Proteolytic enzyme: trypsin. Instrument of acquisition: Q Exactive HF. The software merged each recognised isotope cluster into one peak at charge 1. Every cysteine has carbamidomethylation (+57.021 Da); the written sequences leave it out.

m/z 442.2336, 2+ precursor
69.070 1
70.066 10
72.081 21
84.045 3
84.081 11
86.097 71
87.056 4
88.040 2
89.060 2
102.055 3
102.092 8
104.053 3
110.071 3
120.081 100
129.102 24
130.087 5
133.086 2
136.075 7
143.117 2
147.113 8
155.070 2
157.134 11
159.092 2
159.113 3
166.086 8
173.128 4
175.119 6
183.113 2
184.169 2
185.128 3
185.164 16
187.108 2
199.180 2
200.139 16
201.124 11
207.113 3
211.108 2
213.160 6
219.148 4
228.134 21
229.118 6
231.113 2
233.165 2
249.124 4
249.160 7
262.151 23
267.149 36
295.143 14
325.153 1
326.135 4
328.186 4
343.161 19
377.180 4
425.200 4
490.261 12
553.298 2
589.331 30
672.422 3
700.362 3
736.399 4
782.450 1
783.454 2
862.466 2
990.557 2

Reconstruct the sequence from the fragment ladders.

Neutral mass 882.453 Da (precursor m/z 442.2336, 2+).

y series, C-terminal residue first, counted from water plus a proton (19.018):
y1 175.119: +156.101 = R
y2 262.151: +87.032 = S
y3 377.180: +115.029 = D
y4 490.261: +113.081 = L/I
y5 589.331: +99.070 = V
y6 736.399: +147.068 = F
Last y ion to MH+: 147.06 = F

The peptide comes out as FFVLDSR, calculated mass 882.460 Da. The mass differences alone cannot distinguish L from I.

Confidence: 0.99
Peak annotations: 72.08 is immonium V; 86.10 is immonium L/I; 88.04 is immonium D; 120.08 is immonium F; 175.12 is y1; 185.16 is internal VL-CO; 201.12 is internal LD-CO; 213.16 is internal VL; 229.12 is internal LD; 262.15 is y2; 267.15 is a2; 295.14 is b2; 328.19 is internal VLD; 377.18 is y3; 490.26 is y4; 589.33 is y5; 736.40 is y6